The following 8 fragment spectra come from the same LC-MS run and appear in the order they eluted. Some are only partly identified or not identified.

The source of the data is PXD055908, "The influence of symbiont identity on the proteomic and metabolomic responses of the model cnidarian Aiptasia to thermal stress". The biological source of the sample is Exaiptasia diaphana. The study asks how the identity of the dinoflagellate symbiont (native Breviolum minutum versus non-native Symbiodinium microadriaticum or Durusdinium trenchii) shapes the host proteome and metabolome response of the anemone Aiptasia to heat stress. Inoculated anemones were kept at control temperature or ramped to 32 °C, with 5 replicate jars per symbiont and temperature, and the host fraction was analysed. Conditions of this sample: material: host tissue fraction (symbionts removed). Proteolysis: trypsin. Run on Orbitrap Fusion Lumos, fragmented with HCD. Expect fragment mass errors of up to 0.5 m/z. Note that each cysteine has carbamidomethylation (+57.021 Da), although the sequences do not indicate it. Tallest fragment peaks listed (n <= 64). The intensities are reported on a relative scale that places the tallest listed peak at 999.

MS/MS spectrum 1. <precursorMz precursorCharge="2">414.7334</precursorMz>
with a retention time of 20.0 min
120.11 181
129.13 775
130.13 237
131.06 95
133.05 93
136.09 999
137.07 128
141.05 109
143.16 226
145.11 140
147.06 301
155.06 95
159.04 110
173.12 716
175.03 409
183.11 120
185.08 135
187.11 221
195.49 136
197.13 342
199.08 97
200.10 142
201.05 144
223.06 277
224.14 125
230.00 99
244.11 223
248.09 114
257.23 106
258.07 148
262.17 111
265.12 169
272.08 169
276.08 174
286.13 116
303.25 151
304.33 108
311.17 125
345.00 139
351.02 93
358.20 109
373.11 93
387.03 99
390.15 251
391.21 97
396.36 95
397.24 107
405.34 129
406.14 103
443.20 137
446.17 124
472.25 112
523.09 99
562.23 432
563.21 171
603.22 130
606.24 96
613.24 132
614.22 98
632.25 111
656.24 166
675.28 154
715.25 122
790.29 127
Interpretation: TAAAPIER [toss-up]
Ions assigned:
120.11 181 (?)
129.13 775 (?)
130.13 237 (?)
131.06 95 (?)
133.05 93 (?)
136.09 999 (?)
137.07 128 (?)
141.05 109 (?)
143.16 226 (?)
145.11 140 (a2)
147.06 301 (?)
155.06 95 (b2-H2O)
159.04 110 (?)
173.12 716 (b2)
175.03 409 (y1)
183.11 120 (?)
185.08 135 (?)
187.11 221 (?)
195.49 136 (?)
197.13 342 (?)
199.08 97 (?)
200.10 142 (?)
201.05 144 (?)
223.06 277 (?)
224.14 125 (?)
230.00 99 (?)
244.11 223 (b3)
248.09 114 (?)
257.23 106 (?)
258.07 148 (?)
262.17 111 (?)
265.12 169 (?)
272.08 169 (?)
276.08 174 (?)
286.13 116 (y2-H2O)
303.25 151 (?)
304.33 108 (?)
311.17 125 (?)
345.00 139 (?)
351.02 93 (?)
358.20 109 (?)
373.11 93 (?)
387.03 99 (?)
390.15 251 (?)
391.21 97 (?)
396.36 95 (?)
397.24 107 (?)
405.34 129 (?)
406.14 103 (?)
443.20 137 (?)
446.17 124 (?)
472.25 112 (?)
523.09 99 (?)
562.23 432 (?)
563.21 171 (?)
603.22 130 (?)
606.24 96 (?)
613.24 132 (?)
614.22 98 (?)
632.25 111 (?)
656.24 166 (y6)
675.28 154 (?)
715.25 122 (?)
790.29 127 (?)

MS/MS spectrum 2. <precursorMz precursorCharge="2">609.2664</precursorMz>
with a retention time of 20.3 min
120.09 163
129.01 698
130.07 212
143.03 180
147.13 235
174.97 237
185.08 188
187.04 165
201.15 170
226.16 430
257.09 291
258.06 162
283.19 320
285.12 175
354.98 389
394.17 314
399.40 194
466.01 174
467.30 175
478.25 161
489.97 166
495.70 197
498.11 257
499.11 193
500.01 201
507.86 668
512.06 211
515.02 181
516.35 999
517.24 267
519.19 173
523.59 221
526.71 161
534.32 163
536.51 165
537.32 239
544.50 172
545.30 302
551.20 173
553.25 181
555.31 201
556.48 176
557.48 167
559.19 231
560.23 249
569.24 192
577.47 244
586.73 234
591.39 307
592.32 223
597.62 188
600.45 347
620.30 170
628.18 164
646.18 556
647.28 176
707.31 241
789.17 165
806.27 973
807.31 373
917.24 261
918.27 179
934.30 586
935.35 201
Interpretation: EGPQCEENVR [near certain]
Molecular formula: C47H76N16O20S
Ions assigned:
120.09 163 (?)
129.01 698 (?)
130.07 212 (?)
143.03 180 (?)
147.13 235 (?)
174.97 237 (y1)
185.08 188 (?)
187.04 165 (b2)
201.15 170 (?)
226.16 430 (?)
257.09 291 (y2-NH3)
258.06 162 (?)
283.19 320 (?)
285.12 175 (?)
354.98 389 (?)
394.17 314 (b4-H2O)
399.40 194 (?)
466.01 174 (?)
467.30 175 (?)
478.25 161 (?)
489.97 166 (?)
495.70 197 (?)
498.11 257 (?)
499.11 193 (?)
500.01 201 (?)
507.86 668 (?)
512.06 211 (?)
515.02 181 (?)
516.35 999 (y8++)
517.24 267 (?)
519.19 173 (?)
523.59 221 (?)
526.71 161 (?)
534.32 163 (?)
536.51 165 (?)
537.32 239 (?)
544.50 172 (?)
545.30 302 (?)
551.20 173 (?)
553.25 181 (?)
555.31 201 (?)
556.48 176 (?)
557.48 167 (?)
559.19 231 (?)
560.23 249 (?)
569.24 192 (?)
577.47 244 (?)
586.73 234 (?)
591.39 307 (?)
592.32 223 (?)
597.62 188 (?)
600.45 347 (precursor-H2O++)
620.30 170 (?)
628.18 164 (y5-H2O)
646.18 556 (y5)
647.28 176 (y5 isotope)
707.31 241 (?)
789.17 165 (?)
806.27 973 (y6)
807.31 373 (y6 isotope)
917.24 261 (y7-NH3)
918.27 179 (y7-NH3 isotope)
934.30 586 (y7)
935.35 201 (y7 isotope)

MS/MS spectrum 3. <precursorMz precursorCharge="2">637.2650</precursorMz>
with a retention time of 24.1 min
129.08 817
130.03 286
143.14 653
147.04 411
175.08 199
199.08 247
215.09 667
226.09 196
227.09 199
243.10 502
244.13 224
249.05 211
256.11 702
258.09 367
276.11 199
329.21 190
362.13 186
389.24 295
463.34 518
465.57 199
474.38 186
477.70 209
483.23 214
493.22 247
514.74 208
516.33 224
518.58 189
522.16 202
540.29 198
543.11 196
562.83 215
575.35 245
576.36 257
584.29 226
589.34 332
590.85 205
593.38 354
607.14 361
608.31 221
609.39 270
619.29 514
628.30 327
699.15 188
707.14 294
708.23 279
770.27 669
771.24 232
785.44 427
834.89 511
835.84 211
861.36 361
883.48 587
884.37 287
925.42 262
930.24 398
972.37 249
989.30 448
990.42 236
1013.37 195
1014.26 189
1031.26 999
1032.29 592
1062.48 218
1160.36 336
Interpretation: IETCYNCGEK [near certain]
Molecular formula: C51H80N14O20S2
Ions assigned:
129.08 817 (y1-H2O)
130.03 286 (?)
143.14 653 (?)
147.04 411 (y1)
175.08 199 (?)
199.08 247 (?)
215.09 667 (a2)
226.09 196 (?)
227.09 199 (?)
243.10 502 (b2)
244.13 224 (?)
249.05 211 (?)
256.11 702 (?)
258.09 367 (y2-H2O)
276.11 199 (y2)
329.21 190 (?)
362.13 186 (?)
389.24 295 (?)
463.34 518 (?)
465.57 199 (y7++)
474.38 186 (?)
477.70 209 (?)
483.23 214 (?)
493.22 247 (y4)
514.74 208 (?)
516.33 224 (y8++)
518.58 189 (?)
522.16 202 (?)
540.29 198 (?)
543.11 196 (?)
562.83 215 (?)
575.35 245 (?)
576.36 257 (?)
584.29 226 (?)
589.34 332 (?)
590.85 205 (?)
593.38 354 (?)
607.14 361 (y5)
608.31 221 (?)
609.39 270 (?)
619.29 514 (?)
628.30 327 (precursor-H2O++)
699.15 188 (?)
707.14 294 (?)
708.23 279 (?)
770.27 669 (y6)
771.24 232 (y6 isotope)
785.44 427 (?)
834.89 511 (?)
835.84 211 (?)
861.36 361 (?)
883.48 587 (?)
884.37 287 (?)
925.42 262 (?)
930.24 398 (y7)
972.37 249 (?)
989.30 448 (?)
990.42 236 (?)
1013.37 195 (?)
1014.26 189 (?)
1031.26 999 (y8)
1032.29 592 (y8 isotope)
1062.48 218 (?)
1160.36 336 (y9)

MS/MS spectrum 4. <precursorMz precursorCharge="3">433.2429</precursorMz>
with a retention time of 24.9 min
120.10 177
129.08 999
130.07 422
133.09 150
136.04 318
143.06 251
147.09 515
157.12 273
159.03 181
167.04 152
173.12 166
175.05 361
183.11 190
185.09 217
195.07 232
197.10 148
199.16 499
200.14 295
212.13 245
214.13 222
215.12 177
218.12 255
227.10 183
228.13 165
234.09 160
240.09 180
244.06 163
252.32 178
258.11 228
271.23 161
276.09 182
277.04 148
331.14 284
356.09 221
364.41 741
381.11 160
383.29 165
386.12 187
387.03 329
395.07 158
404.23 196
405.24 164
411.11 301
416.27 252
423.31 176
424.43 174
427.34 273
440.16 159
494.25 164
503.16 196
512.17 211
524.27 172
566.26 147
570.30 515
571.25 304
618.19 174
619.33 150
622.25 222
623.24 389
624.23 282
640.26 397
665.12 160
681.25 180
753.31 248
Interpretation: NLKPINDVQEK [near certain]
Molecular formula: C56H96N16O19
Ions assigned:
120.10 177 (?)
129.08 999 (y1-H2O)
130.07 422 (?)
133.09 150 (?)
136.04 318 (?)
143.06 251 (?)
147.09 515 (y1)
157.12 273 (?)
159.03 181 (?)
167.04 152 (?)
173.12 166 (?)
175.05 361 (?)
183.11 190 (?)
185.09 217 (?)
195.07 232 (?)
197.10 148 (?)
199.16 499 (?)
200.14 295 (?)
212.13 245 (?)
214.13 222 (?)
215.12 177 (?)
218.12 255 (?)
227.10 183 (b4++)
228.13 165 (?)
234.09 160 (?)
240.09 180 (?)
244.06 163 (?)
252.32 178 (?)
258.11 228 (y2-H2O)
271.23 161 (?)
276.09 182 (y2)
277.04 148 (?)
331.14 284 (?)
356.09 221 (b3)
364.41 741 (?)
381.11 160 (?)
383.29 165 (?)
386.12 187 (?)
387.03 329 (?)
395.07 158 (?)
404.23 196 (y3)
405.24 164 (?)
411.11 301 (?)
416.27 252 (?)
423.31 176 (y7++)
424.43 174 (?)
427.34 273 (?)
440.16 159 (?)
494.25 164 (?)
503.16 196 (y4)
512.17 211 (?)
524.27 172 (?)
566.26 147 (b5)
570.30 515 (?)
571.25 304 (?)
618.19 174 (y5)
619.33 150 (?)
622.25 222 (?)
623.24 389 (?)
624.23 282 (?)
640.26 397 (?)
665.12 160 (?)
681.25 180 (?)
753.31 248 (?)

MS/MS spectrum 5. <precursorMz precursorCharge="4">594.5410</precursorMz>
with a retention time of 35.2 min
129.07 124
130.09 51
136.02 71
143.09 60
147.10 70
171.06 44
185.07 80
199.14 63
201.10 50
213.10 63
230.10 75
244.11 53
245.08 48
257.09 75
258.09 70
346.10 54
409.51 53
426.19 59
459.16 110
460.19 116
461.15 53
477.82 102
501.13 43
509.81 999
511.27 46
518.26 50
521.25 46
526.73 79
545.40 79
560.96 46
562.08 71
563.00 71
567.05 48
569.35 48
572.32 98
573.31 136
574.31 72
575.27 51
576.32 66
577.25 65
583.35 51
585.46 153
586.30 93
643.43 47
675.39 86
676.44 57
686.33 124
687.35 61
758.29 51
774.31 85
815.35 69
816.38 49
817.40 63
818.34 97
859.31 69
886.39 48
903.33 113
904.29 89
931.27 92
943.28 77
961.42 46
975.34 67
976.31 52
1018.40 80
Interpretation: no confident match

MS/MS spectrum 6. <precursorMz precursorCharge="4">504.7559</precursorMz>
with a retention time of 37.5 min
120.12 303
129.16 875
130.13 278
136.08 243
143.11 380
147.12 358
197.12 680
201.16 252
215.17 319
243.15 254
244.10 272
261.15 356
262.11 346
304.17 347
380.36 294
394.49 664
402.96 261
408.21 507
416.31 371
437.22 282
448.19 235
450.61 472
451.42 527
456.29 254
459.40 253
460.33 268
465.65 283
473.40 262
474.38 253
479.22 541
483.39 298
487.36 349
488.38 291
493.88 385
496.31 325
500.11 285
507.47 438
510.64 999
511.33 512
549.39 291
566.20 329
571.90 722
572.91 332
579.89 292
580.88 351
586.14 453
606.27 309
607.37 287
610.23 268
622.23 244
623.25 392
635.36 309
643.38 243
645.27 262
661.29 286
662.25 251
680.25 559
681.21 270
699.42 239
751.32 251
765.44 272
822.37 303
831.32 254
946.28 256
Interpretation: VGSTGIAGSDGAPGTAGSLGAQGK [very likely]
Molecular formula: C82H138N26O33
Ions assigned:
120.12 303 (?)
129.16 875 (?)
130.13 278 (?)
136.08 243 (?)
143.11 380 (?)
147.12 358 (y1)
197.12 680 (?)
201.16 252 (?)
215.17 319 (?)
243.15 254 (?)
244.10 272 (b3)
261.15 356 (?)
262.11 346 (?)
304.17 347 (?)
380.36 294 (?)
394.49 664 (?)
402.96 261 (y4)
408.21 507 (?)
416.31 371 (?)
437.22 282 (?)
448.19 235 (?)
450.61 472 (?)
451.42 527 (?)
456.29 254 (?)
459.40 253 (?)
460.33 268 (y5)
465.65 283 (?)
473.40 262 (?)
474.38 253 (?)
479.22 541 (?)
483.39 298 (?)
487.36 349 (b12++)
488.38 291 (?)
493.88 385 (?)
496.31 325 (?)
500.11 285 (?)
507.47 438 (?)
510.64 999 (?)
511.33 512 (?)
549.39 291 (?)
566.20 329 (?)
571.90 722 (?)
572.91 332 (?)
579.89 292 (?)
580.88 351 (?)
586.14 453 (b7 or y14++)
606.27 309 (?)
607.37 287 (?)
610.23 268 (?)
622.23 244 (?)
623.25 392 (?)
635.36 309 (?)
643.38 243 (?)
645.27 262 (?)
661.29 286 (?)
662.25 251 (?)
680.25 559 (?)
681.21 270 (?)
699.42 239 (?)
751.32 251 (y18++)
765.44 272 (?)
822.37 303 (?)
831.32 254 (?)
946.28 256 (y11)

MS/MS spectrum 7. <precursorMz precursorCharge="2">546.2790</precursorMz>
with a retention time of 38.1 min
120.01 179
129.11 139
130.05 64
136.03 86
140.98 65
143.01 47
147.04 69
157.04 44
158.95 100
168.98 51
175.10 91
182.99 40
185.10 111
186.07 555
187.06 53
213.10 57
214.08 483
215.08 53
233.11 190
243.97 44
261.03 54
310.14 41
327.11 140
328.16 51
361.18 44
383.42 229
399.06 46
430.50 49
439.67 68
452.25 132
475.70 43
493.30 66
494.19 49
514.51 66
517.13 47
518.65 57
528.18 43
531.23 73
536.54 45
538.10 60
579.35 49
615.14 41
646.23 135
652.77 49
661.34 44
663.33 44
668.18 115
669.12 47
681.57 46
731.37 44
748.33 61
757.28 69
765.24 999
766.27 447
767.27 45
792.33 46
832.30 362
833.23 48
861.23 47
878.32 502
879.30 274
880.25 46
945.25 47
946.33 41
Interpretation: NVLPTDYNR [likely]
Ions assigned:
120.01 179 (?)
129.11 139 (?)
130.05 64 (?)
136.03 86 (imm(Y))
140.98 65 (?)
143.01 47 (?)
147.04 69 (?)
157.04 44 (y1-H2O)
158.95 100 (?)
168.98 51 (?)
175.10 91 (y1)
182.99 40 (?)
185.10 111 (?)
186.07 555 (a2)
187.06 53 (?)
213.10 57 (?)
214.08 483 (b2)
215.08 53 (?)
233.11 190 (?)
243.97 44 (?)
261.03 54 (?)
310.14 41 (b3-NH3)
327.11 140 (b3)
328.16 51 (?)
361.18 44 (?)
383.42 229 (y6++)
399.06 46 (?)
430.50 49 (?)
439.67 68 (y7++)
452.25 132 (y3)
475.70 43 (?)
493.30 66 (?)
494.19 49 (?)
514.51 66 (?)
517.13 47 (?)
518.65 57 (?)
528.18 43 (?)
531.23 73 (?)
536.54 45 (?)
538.10 60 (?)
579.35 49 (?)
615.14 41 (?)
646.23 135 (?)
652.77 49 (?)
661.34 44 (?)
663.33 44 (?)
668.18 115 (y5)
669.12 47 (y5 isotope)
681.57 46 (?)
731.37 44 (?)
748.33 61 (y6-NH3)
757.28 69 (?)
765.24 999 (y6)
766.27 447 (y6 isotope)
767.27 45 (?)
792.33 46 (?)
832.30 362 (?)
833.23 48 (?)
861.23 47 (?)
878.32 502 (y7)
879.30 274 (y7 isotope)
880.25 46 (?)
945.25 47 (?)
946.33 41 (?)

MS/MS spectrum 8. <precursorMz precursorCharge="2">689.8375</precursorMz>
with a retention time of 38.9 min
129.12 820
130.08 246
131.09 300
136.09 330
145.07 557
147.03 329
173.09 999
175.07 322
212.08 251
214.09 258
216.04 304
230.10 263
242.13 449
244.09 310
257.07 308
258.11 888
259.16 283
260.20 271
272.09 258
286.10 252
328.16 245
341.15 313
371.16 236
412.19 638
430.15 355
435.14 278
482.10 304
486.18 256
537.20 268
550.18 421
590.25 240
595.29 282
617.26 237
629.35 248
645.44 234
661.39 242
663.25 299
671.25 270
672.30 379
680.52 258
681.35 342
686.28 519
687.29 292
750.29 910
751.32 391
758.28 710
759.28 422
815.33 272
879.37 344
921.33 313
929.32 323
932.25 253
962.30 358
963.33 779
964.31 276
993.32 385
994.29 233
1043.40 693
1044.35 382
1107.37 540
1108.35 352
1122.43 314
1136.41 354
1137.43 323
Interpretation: TAVNNESIDIM(ox)R [near certain]
Molecular formula: C55H95N17O22S
Ions assigned:
129.12 820 (?)
130.08 246 (?)
131.09 300 (?)
136.09 330 (?)
145.07 557 (a2)
147.03 329 (?)
173.09 999 (b2)
175.07 322 (y1)
212.08 251 (?)
214.09 258 (?)
216.04 304 (?)
230.10 263 (?)
242.13 449 (?)
244.09 310 (a3)
257.07 308 (?)
258.11 888 (?)
259.16 283 (?)
260.20 271 (?)
272.09 258 (b3)
286.10 252 (?)
328.16 245 (?)
341.15 313 (?)
371.16 236 (?)
412.19 638 (?)
430.15 355 (?)
435.14 278 (y3)
482.10 304 (b5-H2O)
486.18 256 (?)
537.20 268 (?)
550.18 421 (y4)
590.25 240 (?)
595.29 282 (?)
617.26 237 (?)
629.35 248 (b6)
645.44 234 (?)
661.39 242 (?)
663.25 299 (y5)
671.25 270 (?)
672.30 379 (?)
680.52 258 (?)
681.35 342 (?)
686.28 519 (?)
687.29 292 (?)
750.29 910 (y6)
751.32 391 (y6 isotope)
758.28 710 (?)
759.28 422 (?)
815.33 272 (?)
879.37 344 (y7)
921.33 313 (?)
929.32 323 (?)
932.25 253 (?)
962.30 358 (?)
963.33 779 (?)
964.31 276 (?)
993.32 385 (y8)
994.29 233 (y8 isotope)
1043.40 693 (?)
1044.35 382 (?)
1107.37 540 (y9)
1108.35 352 (y9 isotope)
1122.43 314 (?)
1136.41 354 (?)
1137.43 323 (?)